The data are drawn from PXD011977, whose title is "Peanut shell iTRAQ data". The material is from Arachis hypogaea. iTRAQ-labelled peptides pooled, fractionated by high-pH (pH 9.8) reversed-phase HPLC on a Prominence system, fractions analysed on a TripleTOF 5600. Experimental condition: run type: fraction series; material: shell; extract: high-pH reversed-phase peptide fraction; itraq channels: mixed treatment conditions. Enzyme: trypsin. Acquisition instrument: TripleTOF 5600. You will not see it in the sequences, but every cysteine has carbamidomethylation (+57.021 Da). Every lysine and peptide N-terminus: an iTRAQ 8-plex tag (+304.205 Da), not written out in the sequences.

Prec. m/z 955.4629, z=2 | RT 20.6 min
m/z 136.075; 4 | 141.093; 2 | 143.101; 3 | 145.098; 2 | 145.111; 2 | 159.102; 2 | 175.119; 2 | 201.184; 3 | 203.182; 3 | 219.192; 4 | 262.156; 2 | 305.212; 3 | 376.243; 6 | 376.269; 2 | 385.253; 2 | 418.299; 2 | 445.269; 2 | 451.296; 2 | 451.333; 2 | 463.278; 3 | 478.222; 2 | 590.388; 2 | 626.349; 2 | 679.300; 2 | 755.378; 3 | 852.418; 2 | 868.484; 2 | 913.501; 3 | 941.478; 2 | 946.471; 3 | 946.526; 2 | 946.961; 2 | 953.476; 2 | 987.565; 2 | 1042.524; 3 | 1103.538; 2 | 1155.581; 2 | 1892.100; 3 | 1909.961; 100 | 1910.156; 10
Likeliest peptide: ASYELSLYSNSESR
Conf.: high, 99%
PTMs: only the fixed ones; Molecular formula: C75[13C]7H128N21[15N]O30; Precursor mass error: -13.6 ppm; Intensity explained: 19%; Bonds covered: 8 of 13; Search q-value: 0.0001; Protein: PB1-like domain-containing protein (Ahy_A08g040669, A0A445BZZ4); Organism: Arachis hypogaea; Residues whose order the peaks leave open: S6-Y8, S9-N10, S11-S13
Peaks accounted for: 175.12 y1; 478.22 y4; 679.30 y6; 1155.58 y10; 376.24 b1; 463.28 b2; 626.35 b3; 755.38 b4; 868.48 b5; 445.27 b2-H2O; 946.47 prec-H2O++; 946.96 prec-NH3++; 136.08 imm(Y); 305.21 tag ion